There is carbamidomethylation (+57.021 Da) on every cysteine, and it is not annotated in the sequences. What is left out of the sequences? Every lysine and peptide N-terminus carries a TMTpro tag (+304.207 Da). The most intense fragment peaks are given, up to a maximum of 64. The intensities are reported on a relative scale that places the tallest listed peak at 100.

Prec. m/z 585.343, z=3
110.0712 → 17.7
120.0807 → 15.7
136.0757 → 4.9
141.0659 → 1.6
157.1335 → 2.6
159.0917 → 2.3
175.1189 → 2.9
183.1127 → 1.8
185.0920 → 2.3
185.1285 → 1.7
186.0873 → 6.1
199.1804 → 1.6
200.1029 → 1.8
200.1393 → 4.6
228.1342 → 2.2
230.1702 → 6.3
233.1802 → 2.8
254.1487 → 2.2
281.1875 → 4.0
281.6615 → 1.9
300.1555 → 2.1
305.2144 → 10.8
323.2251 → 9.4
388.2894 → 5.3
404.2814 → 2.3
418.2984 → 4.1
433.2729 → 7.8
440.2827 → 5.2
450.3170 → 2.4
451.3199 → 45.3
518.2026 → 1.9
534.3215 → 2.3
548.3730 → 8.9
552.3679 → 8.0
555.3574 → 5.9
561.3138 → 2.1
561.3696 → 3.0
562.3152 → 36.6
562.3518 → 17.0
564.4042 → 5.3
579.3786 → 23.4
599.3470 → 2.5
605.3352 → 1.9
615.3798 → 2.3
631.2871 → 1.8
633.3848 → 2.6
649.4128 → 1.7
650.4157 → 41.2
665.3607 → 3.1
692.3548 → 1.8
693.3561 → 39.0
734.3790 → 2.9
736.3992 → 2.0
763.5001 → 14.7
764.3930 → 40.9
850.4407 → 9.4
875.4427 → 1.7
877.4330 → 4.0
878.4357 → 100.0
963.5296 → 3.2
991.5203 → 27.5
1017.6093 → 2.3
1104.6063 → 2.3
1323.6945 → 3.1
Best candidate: QEMANILAQK (99%)
Modifications: only the fixed ones; Theoretical neutral mass: 1753.0053 Da; Share of listed intensity explained: 74%; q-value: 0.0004; Source protein: Engulfment and cell motility 1 (Elmo1, D3ZY46); Taxon: Rattus norvegicus; Measured neutral mass: 1753.007 Da
Fragment matches:
110.0712 → 17.7 n/a
120.0807 → 15.7 n/a
136.0757 → 4.9 n/a
141.0659 → 1.6 n/a
157.1335 → 2.6 LA-CO internal
159.0917 → 2.3 n/a
175.1189 → 2.9 n/a
183.1127 → 1.8 n/a
185.0920 → 2.3 n/a
185.1285 → 1.7 LA internal
186.0873 → 6.1 AN internal
199.1804 → 1.6 n/a
200.1029 → 1.8 AQ internal
200.1393 → 4.6 NI-CO internal
228.1342 → 2.2 NI internal
230.1702 → 6.3 n/a
233.1802 → 2.8 n/a
254.1487 → 2.2 n/a
281.1875 → 4.0 n/a
281.6615 → 1.9 n/a
300.1555 → 2.1 n/a
305.2144 → 10.8 cleaved tag
323.2251 → 9.4 n/a
388.2894 → 5.3 n/a
404.2814 → 2.3 n/a
418.2984 → 4.1 n/a
433.2729 → 7.8 b1
440.2827 → 5.2 n/a
450.3170 → 2.4 n/a
451.3199 → 45.3 y1
518.2026 → 1.9 n/a
534.3215 → 2.3 a2
548.3730 → 8.9 n/a
552.3679 → 8.0 n/a
555.3574 → 5.9 n/a
561.3138 → 2.1 n/a
561.3696 → 3.0 y2-H2O
562.3152 → 36.6 b2
562.3518 → 17.0 y2-NH3
564.4042 → 5.3 n/a
579.3786 → 23.4 y2
599.3470 → 2.5 n/a
605.3352 → 1.9 n/a
615.3798 → 2.3 n/a
631.2871 → 1.8 n/a
633.3848 → 2.6 y3-NH3
649.4128 → 1.7 n/a
650.4157 → 41.2 y3
665.3607 → 3.1 a3
692.3548 → 1.8 n/a
693.3561 → 39.0 b3
734.3790 → 2.9 n/a
736.3992 → 2.0 a4
763.5001 → 14.7 y4
764.3930 → 40.9 b4
850.4407 → 9.4 a5
875.4427 → 1.7 n/a
877.4330 → 4.0 n/a
878.4357 → 100.0 b5
963.5296 → 3.2 a6
991.5203 → 27.5 b6
1017.6093 → 2.3 n/a
1104.6063 → 2.3 b7
1323.6945 → 3.1 n/a

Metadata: Taxonomy: Rattus norvegicus. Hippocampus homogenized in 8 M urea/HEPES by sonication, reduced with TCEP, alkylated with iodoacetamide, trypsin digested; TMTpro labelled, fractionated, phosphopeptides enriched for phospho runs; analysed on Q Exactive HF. Conditions of this sample: material: hippocampus; time: young adult (8 weeks old at start); tmt mix: ethanol gavage and water gavage rats; fraction: 9. Proteins were subjected to digestion with trypsin. The mass spectrometer was Q Exactive HF.